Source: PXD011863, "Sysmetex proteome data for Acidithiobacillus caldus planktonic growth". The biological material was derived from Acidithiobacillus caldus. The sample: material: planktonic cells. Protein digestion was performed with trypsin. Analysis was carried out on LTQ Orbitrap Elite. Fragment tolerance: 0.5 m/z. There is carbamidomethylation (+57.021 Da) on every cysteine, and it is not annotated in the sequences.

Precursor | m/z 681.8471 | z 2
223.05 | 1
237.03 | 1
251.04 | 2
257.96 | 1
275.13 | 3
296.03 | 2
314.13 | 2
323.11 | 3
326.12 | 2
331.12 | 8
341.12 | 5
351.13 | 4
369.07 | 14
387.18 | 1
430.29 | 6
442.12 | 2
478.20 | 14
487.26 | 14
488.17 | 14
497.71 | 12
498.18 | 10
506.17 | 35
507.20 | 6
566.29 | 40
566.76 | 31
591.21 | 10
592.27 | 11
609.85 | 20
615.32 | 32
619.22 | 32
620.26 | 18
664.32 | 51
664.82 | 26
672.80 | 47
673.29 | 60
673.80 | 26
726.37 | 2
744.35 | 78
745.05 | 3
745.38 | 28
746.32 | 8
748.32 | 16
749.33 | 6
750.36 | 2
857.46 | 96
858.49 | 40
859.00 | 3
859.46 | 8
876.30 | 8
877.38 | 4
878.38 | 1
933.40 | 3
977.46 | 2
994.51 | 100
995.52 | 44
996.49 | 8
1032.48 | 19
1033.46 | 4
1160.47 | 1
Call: SGSHHIEQGVGVR
Posterior probability: 0.99
Mods: none; Formula: C56H91N21O19; Calculated monoisotopic mass: 1361.6800 Da; Precursor mass error: -0.3 ppm; Matched intensity: 71%; Cleavages seen: 9 of 12; Organism: Acidithiobacillus caldus; Precursor neutral mass: 1361.680 Da
Fragment annotation:
331.12	y_3
430.29	y_4
487.26	y_5
615.32	y_6
744.35	y_7
857.46	y_8
994.51	y_9
497.71	y_9++
566.29	y_10++
609.85	y_11++
369.07	b_4
506.17	b_5
619.22	b_6
748.32	b_7
876.30	b_8
933.40	b_9
1032.48	b_10
726.37	y_7-H2O
351.13	b_4-H2O
488.17	b_5-H2O
341.12	a_4
478.20	a_5
591.21	a_6
673.29	prec-H2O++
507.20	b_5 isotope
749.33	b_7 isotope
858.49	y_8 isotope
877.38	b_8 isotope
995.52	y_9 isotope
1033.46	b_10 isotope